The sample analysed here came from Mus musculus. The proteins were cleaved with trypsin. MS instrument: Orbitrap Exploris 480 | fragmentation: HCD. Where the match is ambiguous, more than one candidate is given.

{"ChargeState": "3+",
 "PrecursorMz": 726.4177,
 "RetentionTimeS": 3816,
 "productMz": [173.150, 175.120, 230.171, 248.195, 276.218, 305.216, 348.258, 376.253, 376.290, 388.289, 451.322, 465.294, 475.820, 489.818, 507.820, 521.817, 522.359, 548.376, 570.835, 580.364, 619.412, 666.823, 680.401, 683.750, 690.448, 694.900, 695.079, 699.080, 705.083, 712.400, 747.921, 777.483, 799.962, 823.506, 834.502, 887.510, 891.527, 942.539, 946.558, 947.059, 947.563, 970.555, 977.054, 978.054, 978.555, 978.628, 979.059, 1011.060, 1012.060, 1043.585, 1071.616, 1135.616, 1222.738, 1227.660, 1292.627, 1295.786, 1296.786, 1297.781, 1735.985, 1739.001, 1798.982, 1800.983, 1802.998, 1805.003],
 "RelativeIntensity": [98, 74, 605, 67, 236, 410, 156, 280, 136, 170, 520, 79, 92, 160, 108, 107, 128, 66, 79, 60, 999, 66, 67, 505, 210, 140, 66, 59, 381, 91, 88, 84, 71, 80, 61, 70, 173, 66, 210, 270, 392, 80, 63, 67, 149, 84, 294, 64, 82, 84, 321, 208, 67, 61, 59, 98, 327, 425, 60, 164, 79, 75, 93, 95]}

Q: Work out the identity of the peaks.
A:
| m/z | ion |
|---|---|
| 619.412 | y3 |
| 451.322 | y1 |
| 305.216 | cleaved tag |
| 705.083 | precursor-64(3+) |
| 1071.616 | y9-64 |
| 376.253 | b1 |
| 690.448 | y4 |
| 1135.616 | y9 |
| 891.527 | y7 |
| 348.258 | a1 |
| 522.359 | y2 |
| 521.817 | b4(2+) |
| 777.483 | y5 |
| 978.628 | b4-64 |
| 834.502 | y6 |

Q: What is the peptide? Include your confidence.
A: (+304.21)-AM(+15.99)SK(+304.21)PM(+15.99)GGSAPAK(+304.21) [99%]

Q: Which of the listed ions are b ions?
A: b1 and b4.